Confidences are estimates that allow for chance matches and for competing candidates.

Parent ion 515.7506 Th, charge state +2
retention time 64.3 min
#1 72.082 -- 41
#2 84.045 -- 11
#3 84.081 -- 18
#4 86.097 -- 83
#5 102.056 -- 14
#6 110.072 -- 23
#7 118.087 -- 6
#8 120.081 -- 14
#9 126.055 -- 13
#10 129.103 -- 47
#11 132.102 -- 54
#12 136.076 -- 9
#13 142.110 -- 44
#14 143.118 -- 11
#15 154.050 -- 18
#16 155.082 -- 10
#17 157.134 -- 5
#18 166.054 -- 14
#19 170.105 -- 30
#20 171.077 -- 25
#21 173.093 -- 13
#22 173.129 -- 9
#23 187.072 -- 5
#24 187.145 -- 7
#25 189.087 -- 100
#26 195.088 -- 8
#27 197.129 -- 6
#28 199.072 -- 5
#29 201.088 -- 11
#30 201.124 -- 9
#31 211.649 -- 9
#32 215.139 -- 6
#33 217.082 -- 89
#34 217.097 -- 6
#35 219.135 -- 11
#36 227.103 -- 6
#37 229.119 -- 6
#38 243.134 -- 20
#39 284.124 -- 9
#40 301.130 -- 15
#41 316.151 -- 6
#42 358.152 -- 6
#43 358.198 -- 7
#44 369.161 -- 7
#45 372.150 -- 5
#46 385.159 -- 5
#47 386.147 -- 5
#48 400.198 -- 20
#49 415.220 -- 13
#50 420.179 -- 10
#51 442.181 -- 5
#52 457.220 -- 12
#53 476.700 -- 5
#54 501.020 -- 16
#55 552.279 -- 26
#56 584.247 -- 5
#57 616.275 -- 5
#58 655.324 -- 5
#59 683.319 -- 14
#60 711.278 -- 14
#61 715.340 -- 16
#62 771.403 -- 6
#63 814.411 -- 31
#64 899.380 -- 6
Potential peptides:
1) SEVYHGPEL (confidence 90%)
Theoretical neutral mass: 1029.4767 Da; Precursor error: +9.6 ppm; Share of listed intensity explained: 60%; Bond coverage: 6 of 8; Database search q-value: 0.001; Taxon: Homo sapiens; Precursor neutral mass: 1029.487 Da
What each peak is:
72.082 imm(V)
84.045 imm(E-18)
86.097 imm(L/I)
102.056 imm(E)
110.072 imm(H)
132.102 y1
136.076 imm(Y)
155.082 internal GP
189.087 a2
195.088 internal HG
199.072 b2-18
201.124 internal EV-28
217.082 b2
227.103 internal PE
229.119 internal EV
243.134 y2-18
284.124 internal GPE
301.130 internal YH
316.151 b3
358.152 internal YHG
358.198 y3
400.198 internal VYH
415.220 y4
457.220 internal VYHG
552.279 y5
616.275 b5
715.340 y6
814.411 y7

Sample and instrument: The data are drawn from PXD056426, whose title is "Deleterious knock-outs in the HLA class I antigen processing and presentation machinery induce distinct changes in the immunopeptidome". Sample origin: Homo sapiens. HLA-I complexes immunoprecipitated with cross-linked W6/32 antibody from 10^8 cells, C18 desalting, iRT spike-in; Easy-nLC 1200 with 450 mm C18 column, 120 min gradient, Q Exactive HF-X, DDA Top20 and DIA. These peptides were analyzed without prior protease digestion. Fragmentation method: HCD.